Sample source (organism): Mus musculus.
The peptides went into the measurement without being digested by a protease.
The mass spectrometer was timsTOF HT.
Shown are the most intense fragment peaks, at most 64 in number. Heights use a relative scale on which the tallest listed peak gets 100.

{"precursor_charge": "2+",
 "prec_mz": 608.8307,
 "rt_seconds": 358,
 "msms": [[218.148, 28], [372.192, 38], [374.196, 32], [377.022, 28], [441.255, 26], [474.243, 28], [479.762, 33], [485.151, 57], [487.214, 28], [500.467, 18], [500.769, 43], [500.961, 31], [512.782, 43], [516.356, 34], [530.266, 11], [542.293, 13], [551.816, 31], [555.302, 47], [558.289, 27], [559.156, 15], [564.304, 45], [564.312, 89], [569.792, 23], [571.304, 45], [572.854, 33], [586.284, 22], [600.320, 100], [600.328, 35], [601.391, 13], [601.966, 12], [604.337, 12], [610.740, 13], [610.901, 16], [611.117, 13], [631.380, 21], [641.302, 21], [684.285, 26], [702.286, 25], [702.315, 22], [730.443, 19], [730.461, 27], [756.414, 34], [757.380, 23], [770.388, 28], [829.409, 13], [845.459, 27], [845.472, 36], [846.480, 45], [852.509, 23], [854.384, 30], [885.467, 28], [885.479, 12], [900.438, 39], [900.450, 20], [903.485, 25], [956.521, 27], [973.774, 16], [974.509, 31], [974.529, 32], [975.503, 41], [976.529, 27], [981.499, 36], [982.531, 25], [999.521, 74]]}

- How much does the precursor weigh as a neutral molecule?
  The calculation (m/z − 1.00728) × 2 returns 1215.647 Da.

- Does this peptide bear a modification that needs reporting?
  No modification to report.

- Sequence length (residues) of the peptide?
  Its length is 11 residues.

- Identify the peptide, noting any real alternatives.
    NKEDVDKAVKA 90%

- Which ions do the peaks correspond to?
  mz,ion
600.320,precursor-NH3++
999.521,b9+
555.302,b10-H2O++
564.304,b10++
900.438,b8+
372.192,b3+
981.499,b9-H2O+
845.472,y8+
516.356,y5+
974.509,y9+
551.816,y10++
487.214,b4+
218.148,y2+
558.289,a5+
956.521,y9-H2O+
684.285,b6-NH3+
586.284,b5+
631.380,y6+
730.443,y7+
829.409,b7+

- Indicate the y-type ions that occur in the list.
  y2, y5, y6, y7, y8, y9 and y10.

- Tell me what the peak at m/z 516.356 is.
  The identity of the m/z 516.356 peak is y5+: the last 5 residues (KAVKA), charge 1+.

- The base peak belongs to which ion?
  m/z 600.320 is identified as precursor-NH3++, representing the whole peptide after loss of ammonia.

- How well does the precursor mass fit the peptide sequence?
  The expected m/z is 608.8302, making the error +0.8 ppm.